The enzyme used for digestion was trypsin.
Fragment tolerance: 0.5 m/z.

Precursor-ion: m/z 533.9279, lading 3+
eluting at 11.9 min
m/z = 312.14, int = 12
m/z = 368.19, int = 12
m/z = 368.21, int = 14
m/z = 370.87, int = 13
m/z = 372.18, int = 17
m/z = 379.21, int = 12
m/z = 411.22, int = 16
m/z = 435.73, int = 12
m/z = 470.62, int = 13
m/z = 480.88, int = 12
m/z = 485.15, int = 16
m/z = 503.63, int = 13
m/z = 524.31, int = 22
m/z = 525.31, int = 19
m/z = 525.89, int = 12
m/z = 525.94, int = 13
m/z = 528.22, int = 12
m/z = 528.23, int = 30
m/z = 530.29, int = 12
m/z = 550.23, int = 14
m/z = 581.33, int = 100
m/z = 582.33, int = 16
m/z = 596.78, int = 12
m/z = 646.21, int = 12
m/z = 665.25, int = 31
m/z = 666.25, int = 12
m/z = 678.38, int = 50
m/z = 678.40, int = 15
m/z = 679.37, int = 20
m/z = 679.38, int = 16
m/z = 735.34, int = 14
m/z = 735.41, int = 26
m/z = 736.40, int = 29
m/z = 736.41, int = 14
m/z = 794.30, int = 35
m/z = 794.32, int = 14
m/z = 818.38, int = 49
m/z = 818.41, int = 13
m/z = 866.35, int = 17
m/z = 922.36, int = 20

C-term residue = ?
The residue is arginine (R).

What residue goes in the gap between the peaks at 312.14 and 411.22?
Difference 99.08, in line with valine (V) (residue mass 99.07).

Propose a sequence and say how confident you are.
KEEYDEAGPGIVHR 99%

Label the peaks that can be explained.
y5+ = 581.33 | y6+ = 678.38 | b6+ = 794.30 | b5+ = 665.25 | precursor-H2O+++ = 528.23 | y13++ = 736.40 | y7+ = 735.41 | y4+ = 524.31 | b8+ = 922.36 | y3+ = 411.22 | y5+ M+1 = 582.33 | y7++ = 368.21 | b4+ = 550.23 | y10++ = 525.94 | b5+ M+1 = 666.25 | y2+ = 312.14

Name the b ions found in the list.
b4, b5, b6 and b8.